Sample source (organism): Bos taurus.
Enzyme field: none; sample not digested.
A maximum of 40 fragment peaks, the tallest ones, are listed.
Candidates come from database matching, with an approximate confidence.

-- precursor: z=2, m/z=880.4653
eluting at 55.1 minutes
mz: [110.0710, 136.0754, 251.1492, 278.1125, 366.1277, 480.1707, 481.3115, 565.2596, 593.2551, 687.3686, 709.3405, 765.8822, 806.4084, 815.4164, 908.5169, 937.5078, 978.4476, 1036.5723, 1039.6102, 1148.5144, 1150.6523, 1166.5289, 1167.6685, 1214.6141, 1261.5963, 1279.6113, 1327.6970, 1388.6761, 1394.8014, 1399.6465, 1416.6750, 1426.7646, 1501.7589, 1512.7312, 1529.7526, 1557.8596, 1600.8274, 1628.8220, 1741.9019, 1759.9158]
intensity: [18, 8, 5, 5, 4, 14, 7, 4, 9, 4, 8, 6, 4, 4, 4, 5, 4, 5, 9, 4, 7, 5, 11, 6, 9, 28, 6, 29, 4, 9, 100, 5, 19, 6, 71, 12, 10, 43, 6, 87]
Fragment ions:
b12 1416.6750
prec 1759.9158
b13 1529.7526
b14 1628.8220
a12 1388.6761
b11 1279.6113
a13 1501.7589
imm(H) 110.0710
b4 480.1707
y13 1557.8596
y10 1167.6685
a14 1600.8274
y9 1039.6102
b11-H2O 1261.5963
b5 593.2551
b12-NH3 1399.6465
imm(Y) 136.0754
y10-NH3 1150.6523
y4 481.3115
b13-NH3 1512.7312
int(YN) 278.1125
b10 1166.5289
int(LH) 251.1492
a5 565.2596
b8 978.4476
b14-NH3++ 806.4084
y12 1394.8014
b3 366.1277
b10-H2O 1148.5144
Proposed sequence: SDYNIQKESTLHLVL
P(correct): 0.99
Chemical formula: C78H126N20O26
Mass error: +0.5 ppm
Intensity explained: 90%
Backbone bonds with an ion: 11 of 14
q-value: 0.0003
Observed mass: 1758.916 Da